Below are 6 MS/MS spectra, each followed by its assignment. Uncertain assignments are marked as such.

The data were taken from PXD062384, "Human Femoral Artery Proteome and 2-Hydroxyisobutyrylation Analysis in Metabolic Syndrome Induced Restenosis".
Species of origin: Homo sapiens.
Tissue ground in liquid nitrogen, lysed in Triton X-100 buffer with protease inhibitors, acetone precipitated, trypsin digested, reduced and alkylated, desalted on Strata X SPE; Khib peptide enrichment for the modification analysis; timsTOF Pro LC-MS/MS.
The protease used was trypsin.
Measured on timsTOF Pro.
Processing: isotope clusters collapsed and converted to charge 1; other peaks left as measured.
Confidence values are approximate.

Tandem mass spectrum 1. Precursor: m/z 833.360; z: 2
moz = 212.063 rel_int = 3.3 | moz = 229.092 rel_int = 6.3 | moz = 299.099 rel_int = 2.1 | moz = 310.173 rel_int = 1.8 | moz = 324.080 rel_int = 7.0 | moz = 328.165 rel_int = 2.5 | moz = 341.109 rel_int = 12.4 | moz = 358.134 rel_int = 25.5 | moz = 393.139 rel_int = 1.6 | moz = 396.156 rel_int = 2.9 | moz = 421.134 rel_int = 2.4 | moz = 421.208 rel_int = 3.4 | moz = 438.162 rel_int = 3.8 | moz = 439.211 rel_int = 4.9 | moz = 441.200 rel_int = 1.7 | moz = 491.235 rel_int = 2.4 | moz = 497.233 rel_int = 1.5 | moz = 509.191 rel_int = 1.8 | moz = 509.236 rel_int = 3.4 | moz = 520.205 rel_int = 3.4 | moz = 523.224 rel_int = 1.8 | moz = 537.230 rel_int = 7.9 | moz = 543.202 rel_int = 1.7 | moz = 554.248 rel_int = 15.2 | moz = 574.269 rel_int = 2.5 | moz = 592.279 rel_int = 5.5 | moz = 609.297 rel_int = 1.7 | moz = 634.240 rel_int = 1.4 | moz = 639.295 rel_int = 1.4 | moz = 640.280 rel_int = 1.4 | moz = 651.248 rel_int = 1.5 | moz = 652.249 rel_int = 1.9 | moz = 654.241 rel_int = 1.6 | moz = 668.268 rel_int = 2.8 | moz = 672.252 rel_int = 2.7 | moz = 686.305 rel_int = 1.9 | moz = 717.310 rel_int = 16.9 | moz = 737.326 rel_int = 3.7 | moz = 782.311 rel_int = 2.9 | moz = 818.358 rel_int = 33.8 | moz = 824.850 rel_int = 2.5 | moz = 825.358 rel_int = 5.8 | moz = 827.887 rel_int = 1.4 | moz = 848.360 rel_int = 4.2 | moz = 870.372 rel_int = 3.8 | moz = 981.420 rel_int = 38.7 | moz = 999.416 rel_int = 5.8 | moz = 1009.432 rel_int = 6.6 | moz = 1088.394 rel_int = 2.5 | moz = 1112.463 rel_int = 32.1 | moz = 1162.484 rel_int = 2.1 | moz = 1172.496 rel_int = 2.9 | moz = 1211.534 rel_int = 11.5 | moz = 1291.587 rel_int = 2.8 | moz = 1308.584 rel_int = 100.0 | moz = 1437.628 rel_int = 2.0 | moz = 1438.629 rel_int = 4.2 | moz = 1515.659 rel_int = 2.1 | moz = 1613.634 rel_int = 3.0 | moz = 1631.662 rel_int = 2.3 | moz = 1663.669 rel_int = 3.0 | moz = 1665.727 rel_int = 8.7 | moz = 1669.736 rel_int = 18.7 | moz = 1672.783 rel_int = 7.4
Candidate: NNEPVMYTYDEYK (99%)
Explained peaks: b(2)-NH3 = 212.06, b(2) = 229.09, y(2) = 310.17, b(3)-NH3 = 341.11, b(3) = 358.13, internal MYT = 396.16, y(3)-H2O = 421.21, b(4)-NH3 = 438.16, y(3) = 439.21, internal PVMY = 491.24, internal TYDE = 509.19, b(5)-NH3 = 537.23, b(5) = 554.25, internal PVMYT = 592.28, b(6)-NH3 = 668.27, y(5) = 717.31, y(6) = 818.36, precursor-NH3^2 = 824.85, b(7) = 848.36, y(7) = 981.42, b(9) = 1112.46, y(9) = 1211.53, y(10) = 1308.58, y(11) = 1437.63

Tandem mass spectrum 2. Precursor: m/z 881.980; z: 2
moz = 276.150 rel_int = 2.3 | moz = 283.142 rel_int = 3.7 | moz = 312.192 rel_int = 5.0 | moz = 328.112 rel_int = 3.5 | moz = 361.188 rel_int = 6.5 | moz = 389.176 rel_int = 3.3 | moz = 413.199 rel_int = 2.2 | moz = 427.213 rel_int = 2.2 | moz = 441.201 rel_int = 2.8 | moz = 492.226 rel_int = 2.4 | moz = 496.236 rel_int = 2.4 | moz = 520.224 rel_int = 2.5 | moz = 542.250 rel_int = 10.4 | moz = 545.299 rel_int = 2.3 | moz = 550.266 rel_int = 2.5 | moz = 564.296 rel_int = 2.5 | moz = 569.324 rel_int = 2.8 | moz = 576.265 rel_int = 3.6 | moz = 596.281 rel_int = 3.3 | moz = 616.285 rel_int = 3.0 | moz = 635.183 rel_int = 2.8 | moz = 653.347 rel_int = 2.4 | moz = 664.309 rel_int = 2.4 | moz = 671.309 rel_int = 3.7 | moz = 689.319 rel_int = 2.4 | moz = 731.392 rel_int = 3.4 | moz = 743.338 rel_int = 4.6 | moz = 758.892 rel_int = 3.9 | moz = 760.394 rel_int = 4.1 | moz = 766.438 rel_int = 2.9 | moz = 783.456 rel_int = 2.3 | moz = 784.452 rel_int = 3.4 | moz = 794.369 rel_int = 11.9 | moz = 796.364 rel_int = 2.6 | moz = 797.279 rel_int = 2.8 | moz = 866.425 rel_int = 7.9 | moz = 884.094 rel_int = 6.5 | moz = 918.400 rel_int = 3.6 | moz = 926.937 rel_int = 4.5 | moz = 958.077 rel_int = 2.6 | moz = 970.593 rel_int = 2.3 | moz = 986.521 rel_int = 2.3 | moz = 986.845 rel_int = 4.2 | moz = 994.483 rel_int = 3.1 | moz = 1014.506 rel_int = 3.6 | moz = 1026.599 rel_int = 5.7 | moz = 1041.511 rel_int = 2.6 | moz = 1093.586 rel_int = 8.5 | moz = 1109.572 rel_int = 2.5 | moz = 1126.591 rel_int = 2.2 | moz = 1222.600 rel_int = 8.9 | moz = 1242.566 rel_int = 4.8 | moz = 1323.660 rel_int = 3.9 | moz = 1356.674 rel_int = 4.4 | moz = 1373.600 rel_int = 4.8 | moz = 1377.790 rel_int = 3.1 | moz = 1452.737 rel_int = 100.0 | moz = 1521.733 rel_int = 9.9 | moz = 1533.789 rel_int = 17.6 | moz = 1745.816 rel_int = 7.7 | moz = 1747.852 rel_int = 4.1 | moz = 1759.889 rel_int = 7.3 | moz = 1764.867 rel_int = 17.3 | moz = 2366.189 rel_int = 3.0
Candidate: TLELNVLVPPAPPSC[Carbamidomethyl]R (60%)
Explained peaks: y(5) = 616.29, b(6)-NH3 = 653.35, b(7)-NH3 = 766.44, b(7) = 783.46, y(10) = 1093.59

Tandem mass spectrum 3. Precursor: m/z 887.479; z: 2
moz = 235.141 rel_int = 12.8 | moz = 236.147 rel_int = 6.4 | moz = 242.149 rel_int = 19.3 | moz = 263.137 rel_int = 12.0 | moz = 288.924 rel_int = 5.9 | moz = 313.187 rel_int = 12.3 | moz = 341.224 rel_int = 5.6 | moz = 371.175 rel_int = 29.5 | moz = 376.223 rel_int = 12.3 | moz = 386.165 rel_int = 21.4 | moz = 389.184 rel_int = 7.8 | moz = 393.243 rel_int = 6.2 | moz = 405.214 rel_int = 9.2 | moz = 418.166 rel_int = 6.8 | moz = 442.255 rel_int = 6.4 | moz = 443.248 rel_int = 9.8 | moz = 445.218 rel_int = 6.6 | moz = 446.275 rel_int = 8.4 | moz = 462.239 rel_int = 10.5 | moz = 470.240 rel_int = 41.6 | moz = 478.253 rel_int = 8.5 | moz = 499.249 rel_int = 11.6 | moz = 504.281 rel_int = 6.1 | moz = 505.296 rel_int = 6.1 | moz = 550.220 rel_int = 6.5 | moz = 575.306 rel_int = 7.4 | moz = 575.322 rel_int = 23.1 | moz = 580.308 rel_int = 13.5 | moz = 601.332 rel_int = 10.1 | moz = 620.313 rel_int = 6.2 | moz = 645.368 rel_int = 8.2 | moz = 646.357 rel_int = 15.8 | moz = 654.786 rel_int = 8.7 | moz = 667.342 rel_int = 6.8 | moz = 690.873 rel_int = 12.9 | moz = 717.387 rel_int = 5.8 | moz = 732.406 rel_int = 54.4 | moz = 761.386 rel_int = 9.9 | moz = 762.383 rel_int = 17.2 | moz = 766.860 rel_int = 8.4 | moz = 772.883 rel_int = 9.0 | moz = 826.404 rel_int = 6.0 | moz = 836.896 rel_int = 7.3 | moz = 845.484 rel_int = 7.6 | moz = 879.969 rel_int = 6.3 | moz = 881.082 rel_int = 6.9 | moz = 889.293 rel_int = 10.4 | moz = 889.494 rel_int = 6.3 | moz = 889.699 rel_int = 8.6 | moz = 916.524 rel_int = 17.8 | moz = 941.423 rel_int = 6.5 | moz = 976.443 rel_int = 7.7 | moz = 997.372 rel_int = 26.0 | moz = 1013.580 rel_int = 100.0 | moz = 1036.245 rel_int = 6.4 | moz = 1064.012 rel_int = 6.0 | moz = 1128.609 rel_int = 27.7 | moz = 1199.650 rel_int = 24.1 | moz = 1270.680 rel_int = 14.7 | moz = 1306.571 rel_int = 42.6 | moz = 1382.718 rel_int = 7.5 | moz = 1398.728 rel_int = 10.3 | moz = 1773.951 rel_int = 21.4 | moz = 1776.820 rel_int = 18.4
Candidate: YVLQAADPAISQAWIK (99%)
Explained peaks: a(2) = 235.14, internal LQ = 242.15, b(2) = 263.14, internal LQA = 313.19, b(3) = 376.22, internal QAAD = 386.17, y(3) = 446.28, b(4) = 504.28, b(5) = 575.32, y(5) = 645.37, b(6) = 646.36, y(13)-H2O^2 = 690.87, y(6) = 732.41, b(7) = 761.39, y(7) = 845.48, y(8) = 916.52, y(9) = 1013.58, y(10) = 1128.61, y(11) = 1199.65, y(12) = 1270.68, y(13) = 1398.73, precursor = 1773.95

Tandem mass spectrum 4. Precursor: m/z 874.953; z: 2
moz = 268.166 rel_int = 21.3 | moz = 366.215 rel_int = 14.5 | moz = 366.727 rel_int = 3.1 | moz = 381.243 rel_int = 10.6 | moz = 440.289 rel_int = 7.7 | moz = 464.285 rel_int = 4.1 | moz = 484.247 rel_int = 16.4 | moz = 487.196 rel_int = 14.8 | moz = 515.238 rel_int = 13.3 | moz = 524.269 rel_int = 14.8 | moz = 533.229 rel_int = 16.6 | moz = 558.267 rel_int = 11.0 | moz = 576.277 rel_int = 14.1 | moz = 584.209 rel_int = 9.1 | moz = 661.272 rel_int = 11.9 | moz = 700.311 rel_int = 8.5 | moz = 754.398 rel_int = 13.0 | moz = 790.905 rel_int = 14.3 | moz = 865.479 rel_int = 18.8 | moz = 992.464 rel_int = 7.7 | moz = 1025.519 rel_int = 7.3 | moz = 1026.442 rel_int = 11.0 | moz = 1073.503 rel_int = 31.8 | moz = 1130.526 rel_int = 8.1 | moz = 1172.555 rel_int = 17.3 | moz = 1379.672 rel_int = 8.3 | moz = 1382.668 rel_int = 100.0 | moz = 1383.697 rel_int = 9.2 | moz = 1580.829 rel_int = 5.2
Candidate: VAPVPLYNSFHDVYK (90%)
Explained peaks: b(3) = 268.17, b(5) = 464.29, y(4) = 524.27, y(11) = 1382.67

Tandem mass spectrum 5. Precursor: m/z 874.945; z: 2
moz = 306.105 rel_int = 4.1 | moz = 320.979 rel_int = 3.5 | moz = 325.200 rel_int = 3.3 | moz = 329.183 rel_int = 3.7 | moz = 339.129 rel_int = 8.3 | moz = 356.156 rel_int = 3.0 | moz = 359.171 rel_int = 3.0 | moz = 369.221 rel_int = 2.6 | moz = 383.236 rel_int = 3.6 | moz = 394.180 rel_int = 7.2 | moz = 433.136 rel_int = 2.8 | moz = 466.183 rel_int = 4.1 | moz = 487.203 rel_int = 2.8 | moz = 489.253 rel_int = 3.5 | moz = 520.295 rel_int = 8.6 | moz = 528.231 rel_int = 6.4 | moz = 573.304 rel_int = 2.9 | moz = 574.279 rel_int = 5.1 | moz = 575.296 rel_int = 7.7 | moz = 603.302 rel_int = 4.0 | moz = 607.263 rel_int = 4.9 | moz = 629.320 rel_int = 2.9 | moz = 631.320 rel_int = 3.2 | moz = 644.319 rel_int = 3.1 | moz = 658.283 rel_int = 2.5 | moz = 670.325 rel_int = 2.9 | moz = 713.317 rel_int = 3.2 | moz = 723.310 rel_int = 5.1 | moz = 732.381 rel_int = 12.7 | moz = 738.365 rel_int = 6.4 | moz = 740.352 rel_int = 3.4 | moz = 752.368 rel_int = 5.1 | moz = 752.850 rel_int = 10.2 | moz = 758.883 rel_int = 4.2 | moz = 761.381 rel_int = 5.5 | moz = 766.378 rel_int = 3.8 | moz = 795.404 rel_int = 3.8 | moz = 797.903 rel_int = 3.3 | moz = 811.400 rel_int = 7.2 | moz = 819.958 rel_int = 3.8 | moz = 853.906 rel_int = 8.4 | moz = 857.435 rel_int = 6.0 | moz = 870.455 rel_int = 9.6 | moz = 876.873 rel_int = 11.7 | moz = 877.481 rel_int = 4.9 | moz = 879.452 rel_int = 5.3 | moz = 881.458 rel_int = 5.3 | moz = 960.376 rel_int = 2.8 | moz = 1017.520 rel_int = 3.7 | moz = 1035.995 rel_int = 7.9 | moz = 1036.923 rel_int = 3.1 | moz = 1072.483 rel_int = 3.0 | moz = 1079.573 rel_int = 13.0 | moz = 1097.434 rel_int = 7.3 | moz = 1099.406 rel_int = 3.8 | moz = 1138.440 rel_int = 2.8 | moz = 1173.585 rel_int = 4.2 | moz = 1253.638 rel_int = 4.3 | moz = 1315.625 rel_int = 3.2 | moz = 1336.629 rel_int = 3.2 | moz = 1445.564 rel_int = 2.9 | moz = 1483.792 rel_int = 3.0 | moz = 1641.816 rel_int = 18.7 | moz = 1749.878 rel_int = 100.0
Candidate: HQGALYSLFPDHHVK (99%)
Explained peaks: y(3) = 383.24, b(4) = 394.18, b(5)-H2O = 489.25, y(4) = 520.30, b(6) = 670.33, y(6) = 732.38, b(13)^2 = 752.37, y(14)-NH3^2 = 797.90, b(8) = 870.46, y(7) = 879.45, b(9) = 1017.52, y(9) = 1079.57, y(13) = 1483.79

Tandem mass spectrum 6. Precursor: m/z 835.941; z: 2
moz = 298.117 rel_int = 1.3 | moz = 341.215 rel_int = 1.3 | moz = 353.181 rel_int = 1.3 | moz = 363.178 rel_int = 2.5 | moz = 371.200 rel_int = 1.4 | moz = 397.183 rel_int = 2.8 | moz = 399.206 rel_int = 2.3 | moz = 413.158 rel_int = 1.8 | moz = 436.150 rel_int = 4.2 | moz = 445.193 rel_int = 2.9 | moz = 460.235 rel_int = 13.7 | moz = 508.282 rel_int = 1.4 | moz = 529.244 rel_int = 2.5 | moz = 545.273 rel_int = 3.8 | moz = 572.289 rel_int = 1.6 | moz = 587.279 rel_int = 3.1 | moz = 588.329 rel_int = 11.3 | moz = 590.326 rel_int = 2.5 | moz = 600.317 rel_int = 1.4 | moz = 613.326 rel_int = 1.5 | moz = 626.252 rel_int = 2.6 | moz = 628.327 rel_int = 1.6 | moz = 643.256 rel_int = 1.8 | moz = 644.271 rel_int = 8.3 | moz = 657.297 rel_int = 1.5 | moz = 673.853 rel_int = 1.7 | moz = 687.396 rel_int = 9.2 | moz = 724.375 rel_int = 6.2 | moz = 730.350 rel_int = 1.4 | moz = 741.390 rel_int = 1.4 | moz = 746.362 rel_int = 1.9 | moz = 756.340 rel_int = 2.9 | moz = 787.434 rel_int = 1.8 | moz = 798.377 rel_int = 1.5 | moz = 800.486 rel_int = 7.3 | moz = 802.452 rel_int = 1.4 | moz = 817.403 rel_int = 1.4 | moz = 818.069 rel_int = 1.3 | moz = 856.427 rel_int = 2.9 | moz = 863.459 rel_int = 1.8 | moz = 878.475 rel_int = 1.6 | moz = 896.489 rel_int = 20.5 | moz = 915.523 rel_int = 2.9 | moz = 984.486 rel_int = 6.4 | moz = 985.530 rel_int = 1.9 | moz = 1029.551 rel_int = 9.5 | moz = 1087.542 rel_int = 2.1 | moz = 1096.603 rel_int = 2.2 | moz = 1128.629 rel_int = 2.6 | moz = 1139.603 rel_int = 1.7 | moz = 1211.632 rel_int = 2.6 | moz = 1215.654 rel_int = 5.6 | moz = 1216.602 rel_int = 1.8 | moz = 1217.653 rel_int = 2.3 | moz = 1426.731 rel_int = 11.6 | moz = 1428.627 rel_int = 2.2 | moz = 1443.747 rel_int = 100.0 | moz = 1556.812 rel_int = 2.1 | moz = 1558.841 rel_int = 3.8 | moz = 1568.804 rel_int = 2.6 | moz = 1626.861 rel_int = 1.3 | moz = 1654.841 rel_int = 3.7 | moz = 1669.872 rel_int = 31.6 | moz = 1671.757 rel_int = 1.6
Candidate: NIPMSVNDIVKPGMR (99%)
Explained peaks: y(3) = 363.18, y(4) = 460.24, internal PMSVN = 529.24, y(5) = 588.33, internal PMSVND = 644.27, y(12)^2 = 673.85, y(6) = 687.40, y(7) = 800.49, y(8) = 915.52, b(9) = 984.49, y(9) = 1029.55, y(10) = 1128.63, b(11) = 1211.63, y(11) = 1215.65, y(13)-NH3 = 1426.73, y(13) = 1443.75, y(14) = 1556.81